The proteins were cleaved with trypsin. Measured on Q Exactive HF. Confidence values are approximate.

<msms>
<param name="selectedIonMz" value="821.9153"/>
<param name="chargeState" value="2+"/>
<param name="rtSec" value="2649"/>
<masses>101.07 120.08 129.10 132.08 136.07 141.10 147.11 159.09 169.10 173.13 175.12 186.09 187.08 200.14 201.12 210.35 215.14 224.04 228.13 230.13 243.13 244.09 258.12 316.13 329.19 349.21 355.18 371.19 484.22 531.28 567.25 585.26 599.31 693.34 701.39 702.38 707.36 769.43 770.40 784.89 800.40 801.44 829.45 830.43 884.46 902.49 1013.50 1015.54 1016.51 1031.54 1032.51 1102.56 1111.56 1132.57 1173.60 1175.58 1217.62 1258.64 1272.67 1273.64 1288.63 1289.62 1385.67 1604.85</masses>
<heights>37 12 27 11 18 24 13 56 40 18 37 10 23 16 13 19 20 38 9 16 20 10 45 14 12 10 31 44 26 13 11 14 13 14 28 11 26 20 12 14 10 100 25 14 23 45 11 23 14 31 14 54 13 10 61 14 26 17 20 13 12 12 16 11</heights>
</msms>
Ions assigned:
- y1, 147.11
- y3, 349.21
- y8, 801.44
- y9, 902.49
- y10, 1031.54
- y11, 1217.62
- y12, 1288.63
- y13, 1385.67
- y13++, 693.34
- b2, 258.12
- b3, 355.18
- y1-H2O, 129.10
- a2, 230.13
- int PAWE, 484.22
- imm. Q, 101.07
- imm. W, 159.09
Leading candidate: AWPAWETPGGQLTTK (confidence 99%)
Mass error: +0.6 ppm
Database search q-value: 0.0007
Precursor neutral mass: 1641.816 Da
Stretches of unproven order: A1-W2, P8-L12